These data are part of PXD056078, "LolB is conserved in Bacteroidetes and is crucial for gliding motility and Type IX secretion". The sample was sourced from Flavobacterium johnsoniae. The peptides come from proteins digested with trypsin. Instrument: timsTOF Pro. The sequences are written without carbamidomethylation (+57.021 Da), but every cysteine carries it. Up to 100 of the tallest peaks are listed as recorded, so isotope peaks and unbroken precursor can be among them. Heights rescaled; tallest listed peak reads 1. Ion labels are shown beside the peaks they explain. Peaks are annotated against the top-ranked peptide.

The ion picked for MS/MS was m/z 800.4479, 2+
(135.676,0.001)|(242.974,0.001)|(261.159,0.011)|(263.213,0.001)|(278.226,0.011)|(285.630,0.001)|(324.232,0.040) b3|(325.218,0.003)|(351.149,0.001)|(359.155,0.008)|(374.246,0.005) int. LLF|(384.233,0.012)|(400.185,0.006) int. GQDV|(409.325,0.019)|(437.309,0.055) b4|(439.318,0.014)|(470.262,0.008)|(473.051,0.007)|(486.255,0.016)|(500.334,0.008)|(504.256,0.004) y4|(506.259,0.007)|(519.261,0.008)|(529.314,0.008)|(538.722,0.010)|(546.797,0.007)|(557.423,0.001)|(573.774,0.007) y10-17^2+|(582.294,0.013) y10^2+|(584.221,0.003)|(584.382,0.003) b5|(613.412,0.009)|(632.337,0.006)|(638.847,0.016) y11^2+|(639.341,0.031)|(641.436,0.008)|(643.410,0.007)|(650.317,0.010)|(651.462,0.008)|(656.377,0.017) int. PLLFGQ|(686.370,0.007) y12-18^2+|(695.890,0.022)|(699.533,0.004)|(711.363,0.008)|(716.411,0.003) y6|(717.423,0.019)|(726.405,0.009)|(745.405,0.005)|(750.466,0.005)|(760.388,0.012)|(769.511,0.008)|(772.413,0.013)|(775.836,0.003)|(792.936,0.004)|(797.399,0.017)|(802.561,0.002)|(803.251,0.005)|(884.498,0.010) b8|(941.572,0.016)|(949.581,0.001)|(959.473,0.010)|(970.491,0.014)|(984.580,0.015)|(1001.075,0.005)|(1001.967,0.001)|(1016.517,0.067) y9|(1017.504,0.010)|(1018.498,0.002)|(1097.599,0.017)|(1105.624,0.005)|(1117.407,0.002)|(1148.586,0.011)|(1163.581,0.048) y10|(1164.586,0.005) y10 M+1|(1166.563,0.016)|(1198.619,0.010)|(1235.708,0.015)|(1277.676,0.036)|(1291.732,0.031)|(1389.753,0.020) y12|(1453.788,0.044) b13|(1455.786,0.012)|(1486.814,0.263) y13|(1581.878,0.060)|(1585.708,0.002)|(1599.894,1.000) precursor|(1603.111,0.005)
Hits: {"IPLLFGQDVIHGYK": 0.99}
Mods: none
Calculated monoisotopic mass: 1598.8821 Da
Bonds covered: 8 of 13
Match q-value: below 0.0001